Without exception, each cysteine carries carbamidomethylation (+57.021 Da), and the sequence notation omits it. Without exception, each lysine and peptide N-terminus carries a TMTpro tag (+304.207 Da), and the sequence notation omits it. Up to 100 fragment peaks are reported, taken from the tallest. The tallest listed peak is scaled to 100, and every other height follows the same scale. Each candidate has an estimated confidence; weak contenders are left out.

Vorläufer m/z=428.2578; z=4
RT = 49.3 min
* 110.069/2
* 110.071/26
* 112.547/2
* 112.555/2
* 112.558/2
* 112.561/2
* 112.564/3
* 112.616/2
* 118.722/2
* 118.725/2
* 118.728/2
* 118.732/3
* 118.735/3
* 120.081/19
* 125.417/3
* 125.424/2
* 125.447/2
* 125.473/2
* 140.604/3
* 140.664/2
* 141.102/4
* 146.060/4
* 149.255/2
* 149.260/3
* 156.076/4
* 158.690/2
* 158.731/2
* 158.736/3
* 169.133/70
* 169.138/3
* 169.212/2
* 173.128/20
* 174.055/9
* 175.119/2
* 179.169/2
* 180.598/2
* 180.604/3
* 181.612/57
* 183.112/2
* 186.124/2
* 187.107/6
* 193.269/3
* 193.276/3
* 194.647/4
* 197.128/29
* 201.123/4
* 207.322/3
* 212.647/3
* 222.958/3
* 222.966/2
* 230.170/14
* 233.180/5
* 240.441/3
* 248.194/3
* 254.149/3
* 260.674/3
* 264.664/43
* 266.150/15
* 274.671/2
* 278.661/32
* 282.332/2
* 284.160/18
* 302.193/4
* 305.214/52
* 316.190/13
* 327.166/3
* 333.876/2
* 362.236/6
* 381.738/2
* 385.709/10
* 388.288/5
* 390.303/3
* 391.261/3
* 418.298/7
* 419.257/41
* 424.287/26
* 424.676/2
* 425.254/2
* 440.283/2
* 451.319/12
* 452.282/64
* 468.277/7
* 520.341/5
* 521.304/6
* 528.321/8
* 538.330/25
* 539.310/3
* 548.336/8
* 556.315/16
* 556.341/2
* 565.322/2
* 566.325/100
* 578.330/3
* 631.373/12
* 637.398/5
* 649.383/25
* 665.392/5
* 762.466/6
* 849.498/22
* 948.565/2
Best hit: FNVPVSLES(-h2o)K (probable, 85%)
Calculated monoisotopic mass: 1709.0009 Da
Taxon: Homo sapiens
Measured neutral mass: 1709.002 Da
Order not shown by the fragments: P4-V5
Annotation: 120.081 -> immonium F; 260.674 -> y2(2+); 266.150 -> int(PVS-H2O); 284.160 -> int(PVS); 305.214 -> intact tag; 316.190 -> y3-H2O(2+); 381.738 -> y4(2+); 424.287 -> a1; 425.254 -> y5(2+); 451.319 -> y1; 452.282 -> b1; 520.341 -> y2; 538.330 -> a2; 566.325 -> b2; 631.373 -> y3-H2O; 637.398 -> a3; 649.383 -> y3; 665.392 -> b3; 762.466 -> y4; 849.498 -> y5

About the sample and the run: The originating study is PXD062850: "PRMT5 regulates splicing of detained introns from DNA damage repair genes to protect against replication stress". Source species: Homo sapiens. Protease used: trypsin. Data were collected with HCD fragmentation on Orbitrap Eclipse.